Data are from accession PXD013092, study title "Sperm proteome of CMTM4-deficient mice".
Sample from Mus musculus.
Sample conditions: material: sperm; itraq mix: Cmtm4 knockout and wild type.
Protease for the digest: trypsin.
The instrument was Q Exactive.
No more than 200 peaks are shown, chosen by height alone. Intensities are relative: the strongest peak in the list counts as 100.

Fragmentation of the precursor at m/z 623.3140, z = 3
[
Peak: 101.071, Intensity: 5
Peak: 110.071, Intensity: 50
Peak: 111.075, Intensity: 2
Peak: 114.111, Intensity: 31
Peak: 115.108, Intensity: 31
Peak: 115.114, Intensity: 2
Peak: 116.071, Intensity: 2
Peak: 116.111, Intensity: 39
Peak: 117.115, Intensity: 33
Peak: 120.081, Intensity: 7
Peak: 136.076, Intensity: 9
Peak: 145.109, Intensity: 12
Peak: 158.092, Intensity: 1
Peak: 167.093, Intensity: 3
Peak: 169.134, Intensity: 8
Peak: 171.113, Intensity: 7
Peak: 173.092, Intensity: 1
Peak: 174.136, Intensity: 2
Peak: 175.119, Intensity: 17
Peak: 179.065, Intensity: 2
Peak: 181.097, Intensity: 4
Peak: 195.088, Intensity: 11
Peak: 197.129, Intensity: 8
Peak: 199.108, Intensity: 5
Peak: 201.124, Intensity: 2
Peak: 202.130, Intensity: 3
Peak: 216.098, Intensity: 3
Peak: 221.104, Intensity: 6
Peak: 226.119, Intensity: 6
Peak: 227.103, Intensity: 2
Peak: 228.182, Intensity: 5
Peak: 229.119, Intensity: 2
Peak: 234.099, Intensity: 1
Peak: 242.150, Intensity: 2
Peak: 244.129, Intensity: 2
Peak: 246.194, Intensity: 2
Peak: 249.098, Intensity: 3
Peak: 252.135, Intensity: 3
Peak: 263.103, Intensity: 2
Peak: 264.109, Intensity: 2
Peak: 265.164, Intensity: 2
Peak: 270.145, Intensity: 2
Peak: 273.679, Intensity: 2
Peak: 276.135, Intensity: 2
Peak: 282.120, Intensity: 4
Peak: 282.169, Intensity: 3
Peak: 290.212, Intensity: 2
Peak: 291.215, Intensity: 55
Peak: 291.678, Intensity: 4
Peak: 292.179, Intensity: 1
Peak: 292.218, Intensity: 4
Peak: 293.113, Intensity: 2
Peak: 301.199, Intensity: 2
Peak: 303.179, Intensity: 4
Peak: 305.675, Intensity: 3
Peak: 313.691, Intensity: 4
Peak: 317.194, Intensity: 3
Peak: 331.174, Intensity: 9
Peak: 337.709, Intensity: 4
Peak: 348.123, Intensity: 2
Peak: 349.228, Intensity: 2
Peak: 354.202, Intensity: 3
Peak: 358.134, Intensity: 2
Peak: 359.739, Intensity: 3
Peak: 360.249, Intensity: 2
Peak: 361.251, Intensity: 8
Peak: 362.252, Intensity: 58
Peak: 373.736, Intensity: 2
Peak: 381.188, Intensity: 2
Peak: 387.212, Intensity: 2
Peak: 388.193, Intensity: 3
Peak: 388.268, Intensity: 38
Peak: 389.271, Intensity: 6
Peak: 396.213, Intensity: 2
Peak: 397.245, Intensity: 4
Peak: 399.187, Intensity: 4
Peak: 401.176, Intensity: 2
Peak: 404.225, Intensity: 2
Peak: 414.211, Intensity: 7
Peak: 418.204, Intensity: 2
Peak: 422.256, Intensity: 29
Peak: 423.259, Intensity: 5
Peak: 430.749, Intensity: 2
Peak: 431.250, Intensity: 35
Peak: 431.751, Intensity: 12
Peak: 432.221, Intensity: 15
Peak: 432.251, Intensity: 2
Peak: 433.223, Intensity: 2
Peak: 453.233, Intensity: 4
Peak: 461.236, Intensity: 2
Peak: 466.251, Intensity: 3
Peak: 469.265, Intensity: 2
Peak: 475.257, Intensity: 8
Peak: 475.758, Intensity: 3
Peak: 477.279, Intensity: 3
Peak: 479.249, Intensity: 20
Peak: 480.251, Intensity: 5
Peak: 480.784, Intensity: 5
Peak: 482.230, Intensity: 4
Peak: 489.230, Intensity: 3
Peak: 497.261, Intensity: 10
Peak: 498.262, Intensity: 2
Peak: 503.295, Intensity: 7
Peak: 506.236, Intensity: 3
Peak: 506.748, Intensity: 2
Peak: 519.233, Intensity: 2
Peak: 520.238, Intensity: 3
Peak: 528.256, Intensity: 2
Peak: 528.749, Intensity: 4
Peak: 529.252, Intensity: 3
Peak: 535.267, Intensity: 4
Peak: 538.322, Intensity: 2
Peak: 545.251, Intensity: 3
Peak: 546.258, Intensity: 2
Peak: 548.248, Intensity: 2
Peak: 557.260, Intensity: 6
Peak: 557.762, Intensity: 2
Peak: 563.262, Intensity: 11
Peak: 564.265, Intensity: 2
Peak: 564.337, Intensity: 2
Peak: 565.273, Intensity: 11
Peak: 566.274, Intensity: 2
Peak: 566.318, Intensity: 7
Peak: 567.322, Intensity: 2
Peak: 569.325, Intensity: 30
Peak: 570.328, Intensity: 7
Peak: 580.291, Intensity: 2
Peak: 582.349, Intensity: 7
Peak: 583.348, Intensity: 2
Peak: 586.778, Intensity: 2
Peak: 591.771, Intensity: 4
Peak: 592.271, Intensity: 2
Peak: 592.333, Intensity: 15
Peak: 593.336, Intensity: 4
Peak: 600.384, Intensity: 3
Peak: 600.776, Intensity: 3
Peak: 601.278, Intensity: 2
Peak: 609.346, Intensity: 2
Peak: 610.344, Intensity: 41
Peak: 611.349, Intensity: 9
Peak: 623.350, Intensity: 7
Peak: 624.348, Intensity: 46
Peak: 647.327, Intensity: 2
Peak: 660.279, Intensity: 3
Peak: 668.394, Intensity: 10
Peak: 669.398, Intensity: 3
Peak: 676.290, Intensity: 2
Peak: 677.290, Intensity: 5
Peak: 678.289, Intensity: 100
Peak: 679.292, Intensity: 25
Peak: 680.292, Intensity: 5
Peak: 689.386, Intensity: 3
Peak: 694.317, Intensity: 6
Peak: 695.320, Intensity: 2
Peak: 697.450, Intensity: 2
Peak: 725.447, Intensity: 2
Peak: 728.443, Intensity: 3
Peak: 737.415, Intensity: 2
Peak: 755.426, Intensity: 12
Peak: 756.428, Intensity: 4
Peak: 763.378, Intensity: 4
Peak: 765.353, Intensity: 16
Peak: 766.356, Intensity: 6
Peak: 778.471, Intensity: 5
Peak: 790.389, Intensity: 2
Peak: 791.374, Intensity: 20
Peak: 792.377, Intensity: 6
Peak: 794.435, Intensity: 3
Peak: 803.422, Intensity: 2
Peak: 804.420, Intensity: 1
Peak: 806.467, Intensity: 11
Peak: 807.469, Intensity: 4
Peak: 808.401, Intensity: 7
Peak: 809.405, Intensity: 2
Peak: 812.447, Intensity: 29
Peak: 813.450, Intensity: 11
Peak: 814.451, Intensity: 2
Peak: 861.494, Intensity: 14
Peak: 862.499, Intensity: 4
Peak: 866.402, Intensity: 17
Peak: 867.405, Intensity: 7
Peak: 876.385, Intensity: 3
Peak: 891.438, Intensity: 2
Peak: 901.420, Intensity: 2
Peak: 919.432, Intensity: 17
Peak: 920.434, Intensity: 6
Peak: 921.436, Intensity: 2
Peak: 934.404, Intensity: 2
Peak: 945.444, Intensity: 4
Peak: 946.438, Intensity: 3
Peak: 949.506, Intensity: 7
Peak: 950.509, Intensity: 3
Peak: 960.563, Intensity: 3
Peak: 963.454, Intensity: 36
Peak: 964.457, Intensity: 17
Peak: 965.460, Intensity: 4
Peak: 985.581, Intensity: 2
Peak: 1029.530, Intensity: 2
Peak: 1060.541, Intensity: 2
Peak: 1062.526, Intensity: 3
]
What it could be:
1. [iTRAQ4plex]-GETMDLQHGSVFMK[iTRAQ4plex]: firm
Mods: an iTRAQ 4-plex tag on the N-terminus and an iTRAQ 4-plex tag on K14
Formula: C75[13C]6H130N20[15N]2O24S2
Explained intensity: 50%
From protein: L-lactate dehydrogenase (Ldhal6b, Q8BVP2)
Residues: 110-123
Species: Mus musculus
Fragment ions:
291.215 y1 +K[iTRAQ4plex]
422.256 y2 +M
569.325 y3 +F
668.394 y4 +V
755.426 y5 +S
812.447 y6 +G
949.506 y7 +H
475.257 y7^2
202.130 b1 +[iTRAQ4plex]-G
331.174 b2 +E
432.221 b3 +T
563.262 b4 +M
678.289 b5 +D
791.374 b6 +L
919.432 b7 +Q
528.749 b8^2 +H
557.260 b9^2 +G
600.776 b10^2 +S
737.415 y5-H2O
794.435 y6-H2O
466.251 y7-H2O^2
1060.541 y8-NH3
414.211 b3-H2O
545.251 b4-H2O
660.279 b5-H2O
901.420 b7-H2O
520.238 b8-NH3^2
591.771 b10-H2O^2
174.136 a1
303.179 a2
404.225 a3
535.267 a4
763.378 a6
891.438 a7
167.093 internal-HG-CO
195.088 internal-HG
201.124 internal-DL-CO
226.119 internal-GSV-H2O
229.119 internal-DL
242.150 internal-LQ
244.129 internal-GSV
264.109 internal-HGS-H2O
282.120 internal-HGS
348.123 internal-TMD
381.188 internal-HGSV
101.071 immonium Q
110.071 immonium H
120.081 immonium F
145.109 tag ion
114.111 tag reporter
115.108 tag reporter
115.114 tag reporter
116.111 tag reporter
117.115 tag reporter
111.075 immonium H 13C
292.218 y1 13C
423.259 y2 13C
433.223 b3 13C
475.758 y7^2 13C
529.252 b8^2 13C
546.258 b4-H2O 13C
557.762 b9^2 13C
564.265 b4 13C
570.328 y3 13C
592.271 b10-H2O^2 13C
601.278 b10^2 13C
669.398 y4 13C
679.292 b5 13C
680.292 b5 13C2
756.428 y5 13C
792.377 b6 13C
813.450 y6 13C
814.451 y6 13C2
920.434 b7 13C
921.436 b7 13C2
950.509 y7 13C